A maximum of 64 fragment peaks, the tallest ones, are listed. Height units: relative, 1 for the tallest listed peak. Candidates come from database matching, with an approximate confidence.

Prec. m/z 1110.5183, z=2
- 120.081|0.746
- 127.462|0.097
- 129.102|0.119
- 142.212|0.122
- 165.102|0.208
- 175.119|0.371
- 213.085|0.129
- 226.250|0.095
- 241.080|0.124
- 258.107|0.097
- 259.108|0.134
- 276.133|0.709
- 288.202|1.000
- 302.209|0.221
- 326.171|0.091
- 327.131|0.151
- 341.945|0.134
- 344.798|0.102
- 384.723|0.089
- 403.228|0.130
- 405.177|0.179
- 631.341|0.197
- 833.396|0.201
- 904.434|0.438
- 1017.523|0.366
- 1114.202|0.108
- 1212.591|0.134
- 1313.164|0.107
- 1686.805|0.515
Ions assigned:
175.119  y1 +R
288.202  y2 +L
403.228  y3 +D
631.341  y5 +LD
833.396  y7 +SD
904.434  y8 +A
1017.523  y9 +L
1686.805  y15
276.133  b2 +FQ
405.177  b3 +E
259.108  b2-NH3
258.107  internal QE
327.131  internal PND
120.081  F immonium
ID: FQEEPNDETILASDLDDLR
Chance of being right: 0.99
PTMs: none
Calculated mass: 2219.0230 Da
Precursor mass error: -0.4 ppm
Backbone bonds with an ion: 10 of 18
Organism: Phaeodactylum tricornutum
Precursor neutral mass: 2219.022 Da
Stretches of unproven order: F1-Q2, P5-I10, S13-D14, L15-D16

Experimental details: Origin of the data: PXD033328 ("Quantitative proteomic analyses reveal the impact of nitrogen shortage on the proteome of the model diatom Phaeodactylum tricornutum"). Sample origin: Phaeodactylum tricornutum. The sample: strain: Pt1 CCMP2561; material: cells; time: 7 days. Proteins were subjected to digestion with trypsin. Tandem mass spectra were obtained on Q Exactive HF by means of HCD fragmentation.